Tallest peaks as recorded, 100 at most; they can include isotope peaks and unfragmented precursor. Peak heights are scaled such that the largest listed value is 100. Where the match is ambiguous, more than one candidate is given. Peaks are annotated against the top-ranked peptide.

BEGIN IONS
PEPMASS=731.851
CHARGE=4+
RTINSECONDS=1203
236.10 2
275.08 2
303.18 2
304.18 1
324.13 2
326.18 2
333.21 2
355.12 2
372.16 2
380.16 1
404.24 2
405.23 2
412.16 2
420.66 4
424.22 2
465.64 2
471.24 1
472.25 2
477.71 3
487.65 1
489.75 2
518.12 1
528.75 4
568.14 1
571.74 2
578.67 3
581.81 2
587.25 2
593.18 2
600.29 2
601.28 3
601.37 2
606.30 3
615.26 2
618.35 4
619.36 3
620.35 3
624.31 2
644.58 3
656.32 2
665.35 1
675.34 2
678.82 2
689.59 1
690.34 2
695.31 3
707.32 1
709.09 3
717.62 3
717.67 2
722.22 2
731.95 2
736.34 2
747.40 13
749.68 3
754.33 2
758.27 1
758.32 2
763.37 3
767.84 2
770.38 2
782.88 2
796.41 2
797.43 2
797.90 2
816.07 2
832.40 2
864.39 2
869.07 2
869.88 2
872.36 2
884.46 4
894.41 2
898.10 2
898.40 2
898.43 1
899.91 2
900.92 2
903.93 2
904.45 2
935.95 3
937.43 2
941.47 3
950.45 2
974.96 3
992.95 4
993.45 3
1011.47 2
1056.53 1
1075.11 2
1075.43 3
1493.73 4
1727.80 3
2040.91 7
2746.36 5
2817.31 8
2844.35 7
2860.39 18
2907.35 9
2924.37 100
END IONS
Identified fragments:
y(3) 303.18
b(7)-17^2 380.16
y(9)^2 471.24
y(6) 618.35
b(12)^2 678.82
y(7) 747.40
b(7)-18 758.32
b(16)^2 864.39
y(8) 884.46
b(17)^2 899.91
y(9) 941.47
b(16) 1727.80
b(20) 2040.91
precursor 2924.37
Ranked matches:
- SM[Oxidation]N[Deamidated]NVGRPTRPEAANDAANGHETLTGAR 0.30
- SM[Oxidation]NN[Deamidated]VGRPTRPEAANDAANGHETLTGAR 0.25
- SM[Oxidation]NNVGRPTRPEAAN[Deamidated]DAANGHETLTGAR 0.15
- SM[Oxidation]NNVGRPTRPEAANDAAN[Deamidated]GHETLTGAR 0.05
- anything else 0.25
The fragments leave the site open.

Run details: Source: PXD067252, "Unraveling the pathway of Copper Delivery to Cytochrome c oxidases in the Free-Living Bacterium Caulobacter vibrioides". Biological source: Caulobacter vibrioides NA1000. The proteins underwent trypsin digestion. Data were collected on timsTOF Pro.